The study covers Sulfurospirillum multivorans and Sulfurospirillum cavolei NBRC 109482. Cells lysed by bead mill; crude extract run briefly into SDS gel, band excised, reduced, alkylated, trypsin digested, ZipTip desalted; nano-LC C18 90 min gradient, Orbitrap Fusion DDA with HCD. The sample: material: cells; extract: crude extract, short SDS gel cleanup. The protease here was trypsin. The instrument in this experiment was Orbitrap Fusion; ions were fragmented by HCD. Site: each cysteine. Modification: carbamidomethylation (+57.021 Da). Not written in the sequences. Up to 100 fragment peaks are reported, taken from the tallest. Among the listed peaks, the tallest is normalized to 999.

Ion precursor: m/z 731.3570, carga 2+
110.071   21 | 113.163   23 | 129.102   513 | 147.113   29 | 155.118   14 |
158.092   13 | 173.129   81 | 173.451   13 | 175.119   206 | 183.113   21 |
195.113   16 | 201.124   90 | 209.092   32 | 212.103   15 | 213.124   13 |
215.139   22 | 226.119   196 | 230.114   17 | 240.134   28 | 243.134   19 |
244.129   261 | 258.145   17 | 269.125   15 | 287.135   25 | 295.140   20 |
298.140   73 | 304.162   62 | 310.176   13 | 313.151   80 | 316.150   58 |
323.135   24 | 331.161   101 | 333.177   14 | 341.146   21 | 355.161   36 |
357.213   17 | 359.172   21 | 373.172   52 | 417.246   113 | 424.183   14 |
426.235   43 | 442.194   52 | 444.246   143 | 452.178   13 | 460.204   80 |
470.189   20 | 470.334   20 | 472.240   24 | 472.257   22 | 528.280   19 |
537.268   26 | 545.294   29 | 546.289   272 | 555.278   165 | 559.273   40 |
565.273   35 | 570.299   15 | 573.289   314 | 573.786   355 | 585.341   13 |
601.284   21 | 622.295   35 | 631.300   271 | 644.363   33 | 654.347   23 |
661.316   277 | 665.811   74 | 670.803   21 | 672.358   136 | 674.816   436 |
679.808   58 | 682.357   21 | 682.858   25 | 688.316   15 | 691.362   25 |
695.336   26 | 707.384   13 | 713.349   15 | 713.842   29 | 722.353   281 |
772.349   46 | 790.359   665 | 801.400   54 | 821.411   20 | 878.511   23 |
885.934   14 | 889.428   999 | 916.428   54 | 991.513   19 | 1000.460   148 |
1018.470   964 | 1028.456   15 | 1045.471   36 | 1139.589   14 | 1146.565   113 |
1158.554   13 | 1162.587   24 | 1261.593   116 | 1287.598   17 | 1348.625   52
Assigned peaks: {"y1+ +R": 175.119, "y2+ +E": 304.162, "y3+ +I": 417.246, "y4+ +E": 546.289, "y5+ +D": 661.316, "y6+ +E": 790.359, "y7+ +V": 889.428, "y8+ +E": 1018.470, "y9+ +K": 1146.565, "y9++": 573.786, "y10+ +D": 1261.593, "y10++": 631.300, "y11+ +S": 1348.625, "y11++": 674.816, "b2+ +LS": 201.124, "b3+ +D": 316.150, "b4+ +K": 444.246, "b5+ +E": 573.289, "b6+ +V": 672.358, "b7+ +E": 801.400, "b8+ +D": 916.428, "b9+ +E": 1045.471, "b10+ +I": 1158.554, "b11+ +E": 1287.598, "y1-NH3+": 158.092, "y2-NH3+": 287.135, "y4-H2O+": 528.280, "y6-H2O+": 772.349, "y8-H2O+": 1000.460, "y9-NH3++": 565.273, "y10-H2O++": 622.295, "y11-H2O++": 665.811, "b2-H2O+": 183.113, "b3-H2O+": 298.140, "b4-H2O+": 426.235, "b5-H2O+": 555.278, "b6-H2O+": 654.347, "a2+": 173.129, "a5+": 545.294, "a6+": 644.363, "prec-H2O++": 722.353, "internal EI-CO": 215.139, "internal KE-H2O": 240.134, "internal EI": 243.134, "internal DK": 244.129, "internal KE": 258.145, "internal SDK-H2O": 313.151, "internal SDK": 331.161, "internal DKE-H2O": 355.161, "internal KEV": 357.213, "internal DKE": 373.172, "internal SDKE": 460.204, "internal DKEV": 472.240}
Match: LSDKEVEDEIER
Certainty: firm, 99%
Formula: C60H100N16O26 | Monoisotopic mass: 1460.6995 Da | Species: Sulfurospirillum multivorans | Precursor neutral mass: 1460.699 Da | Order not fixed by the main ion series: none